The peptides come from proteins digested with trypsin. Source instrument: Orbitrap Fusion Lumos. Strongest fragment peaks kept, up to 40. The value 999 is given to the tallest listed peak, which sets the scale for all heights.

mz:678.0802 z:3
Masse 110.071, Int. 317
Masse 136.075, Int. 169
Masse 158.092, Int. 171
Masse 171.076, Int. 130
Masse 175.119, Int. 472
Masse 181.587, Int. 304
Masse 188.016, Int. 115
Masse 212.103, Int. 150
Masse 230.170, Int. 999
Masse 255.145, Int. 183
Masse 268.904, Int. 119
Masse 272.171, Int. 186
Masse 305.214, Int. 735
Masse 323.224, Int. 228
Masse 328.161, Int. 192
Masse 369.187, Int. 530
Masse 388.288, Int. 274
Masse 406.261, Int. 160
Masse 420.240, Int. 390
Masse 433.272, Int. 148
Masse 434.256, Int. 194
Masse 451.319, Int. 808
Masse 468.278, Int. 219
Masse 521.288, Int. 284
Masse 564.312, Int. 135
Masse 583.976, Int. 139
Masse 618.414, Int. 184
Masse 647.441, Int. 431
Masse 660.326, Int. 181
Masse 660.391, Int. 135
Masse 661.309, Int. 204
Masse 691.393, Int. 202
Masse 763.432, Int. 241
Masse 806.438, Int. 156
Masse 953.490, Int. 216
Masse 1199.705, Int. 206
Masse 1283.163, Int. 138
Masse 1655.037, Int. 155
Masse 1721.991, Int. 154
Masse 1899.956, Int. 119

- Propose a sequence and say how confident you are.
  (+304.21)-DTVAFDK(+304.21)PVK(+304.21)
Est. probability: 99%
Lower-ranked matches: -

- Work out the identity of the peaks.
  305.214 = intact tag, 420.240 = b1, 451.319 = y1, 521.288 = b2, 647.441 = y3, 691.393 = b4, 953.490 = b6

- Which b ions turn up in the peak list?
  b1, b2, b4 and b6.

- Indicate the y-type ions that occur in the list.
  y1 and y3.

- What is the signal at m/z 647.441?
  You are looking at y3 at m/z 647.441, which corresponds to the last 3 residues (PVK), charge 1+.

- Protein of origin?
  Peroxisomal N(1)-acetyl-spermine/spermidine oxidase (Paox, Q8C0L6), residues 232 to 241.